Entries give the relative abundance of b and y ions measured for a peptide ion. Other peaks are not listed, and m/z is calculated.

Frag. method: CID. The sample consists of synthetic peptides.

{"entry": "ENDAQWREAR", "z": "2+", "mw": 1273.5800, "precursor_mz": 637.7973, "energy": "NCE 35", "mz": [246.156, 359.120, 375.199, 423.222, 450.702, 458.741, 515.223, 516.255, 531.300, 558.215, 573.276, 717.379, 744.295, 900.396, 1029.438, 1031.502, 1100.476, 1145.545], "intensity": [398, 11, 54, 11, 21, 999, 21, 75, 11, 21, 365, 11, 11, 75, 398, 11, 75, 11], "label": ["y2", "b3", "y3", "y6++", "b7++", "y7++", "b8++", "y8++", "y4", "b5", "y9++", "y5", "b6", "b7", "b8", "y8", "b9", "y9"]}

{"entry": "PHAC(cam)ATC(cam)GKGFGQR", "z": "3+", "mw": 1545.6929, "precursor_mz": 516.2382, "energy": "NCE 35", "mz": [235.119, 306.156, 346.696, 360.199, 375.206, 455.222, 466.187, 492.213, 505.745, 507.267, 537.224, 541.264, 564.289, 594.258, 621.279, 622.769, 638.271, 656.798, 686.798, 725.327, 749.405, 798.302, 855.324], "intensity": [220, 10, 10, 30, 10, 30, 10, 30, 40, 150, 20, 30, 140, 20, 190, 30, 20, 999, 20, 80, 20, 20, 30], "label": ["b2", "b3", "y6++", "y3", "y7++", "y8++", "b4", "b9++", "y9++", "y4", "b5", "y10++", "y5", "b11++", "y11++", "b12++", "b6", "y12++", "b13++", "y13++", "y7", "b7", "b8"]}

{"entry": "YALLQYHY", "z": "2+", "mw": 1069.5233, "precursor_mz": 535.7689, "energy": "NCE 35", "mz": [182.081, 235.108, 319.140, 348.192, 418.719, 445.232, 454.237, 461.276, 482.203, 589.334, 610.262, 723.346, 752.398, 836.430, 889.457, 907.467], "intensity": [70, 599, 80, 420, 140, 160, 70, 180, 320, 120, 539, 719, 30, 999, 60, 230], "label": ["y1", "b2", "y2", "b3", "y6++", "b7++", "y7++", "b4", "y3", "b5", "y4", "y5", "b6", "y6", "b7", "y7"]}

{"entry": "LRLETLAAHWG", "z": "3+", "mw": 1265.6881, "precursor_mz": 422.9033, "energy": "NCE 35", "mz": [262.119, 271.130, 307.187, 327.672, 363.729, 378.195, 383.277, 399.178, 434.766, 470.215, 503.296, 512.319, 541.252, 577.309, 596.335, 613.367, 654.336, 726.451], "intensity": [20, 370, 90, 200, 729, 60, 50, 460, 20, 400, 40, 100, 999, 10, 30, 220, 40, 140], "label": ["y2", "y5++", "b5++", "y6++", "b6++", "y7++", "b3", "y3", "b8++", "y4", "b9++", "b4", "y5", "y10++", "b10++", "b5", "y6", "b6"]}